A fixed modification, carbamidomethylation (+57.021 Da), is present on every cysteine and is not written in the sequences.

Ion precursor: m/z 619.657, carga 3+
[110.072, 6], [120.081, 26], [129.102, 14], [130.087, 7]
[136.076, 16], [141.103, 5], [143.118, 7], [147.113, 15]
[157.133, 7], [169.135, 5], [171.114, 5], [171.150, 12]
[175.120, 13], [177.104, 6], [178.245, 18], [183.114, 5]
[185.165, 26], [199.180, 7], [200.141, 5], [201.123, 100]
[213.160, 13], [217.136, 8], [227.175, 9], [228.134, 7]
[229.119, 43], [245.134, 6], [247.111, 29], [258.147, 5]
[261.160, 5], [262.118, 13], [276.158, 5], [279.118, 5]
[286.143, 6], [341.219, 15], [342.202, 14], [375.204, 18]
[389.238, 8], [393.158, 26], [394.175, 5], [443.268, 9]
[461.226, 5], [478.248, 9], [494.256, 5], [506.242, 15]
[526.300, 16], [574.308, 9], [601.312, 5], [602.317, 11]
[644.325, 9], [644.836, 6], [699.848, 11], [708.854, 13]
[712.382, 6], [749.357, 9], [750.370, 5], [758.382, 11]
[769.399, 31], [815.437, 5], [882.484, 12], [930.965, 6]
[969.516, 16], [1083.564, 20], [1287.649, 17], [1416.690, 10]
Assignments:
y1	147.113
y2	276.158
y3	389.238
y4	526.300
y5	712.382
y6	769.399
y7	882.484
y8	969.516
y9	1083.564
y11	1287.649
y11 2+	644.325
y12	1416.690
y12 2+	708.854
y13 2+	758.382
b2	229.119
b3	342.202
y1-H2O	129.102
y1-NH3	130.087
y2-H2O	258.147
y12-H2O 2+	699.848
a2	201.123
int(LG-CO)	143.118
int(LG)	171.114
int(IV-CO)	185.165
int(II-CO)	199.180
int(IV)	213.160
int(II)	227.175
int(FN)	262.118
imm(H)	110.072
imm(F)	120.081
Putative IDs:
1) DIIVEGFNSLGWHLEK (99%)
Modified residues: none
Formula: C86H129N21O25
Calculated mass: 1855.9468 Da
Bond coverage: 13 of 15
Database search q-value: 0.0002
Organism: Moorella thermoacetica
Precursor neutral mass: 1855.949 Da

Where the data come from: The sample under study is from Moorella thermoacetica ATCC 39073. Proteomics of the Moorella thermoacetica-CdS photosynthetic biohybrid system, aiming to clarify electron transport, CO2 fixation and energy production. The digest was prepared with trypsin. Instrument = Orbitrap Fusion Lumos; fragmentation = HCD.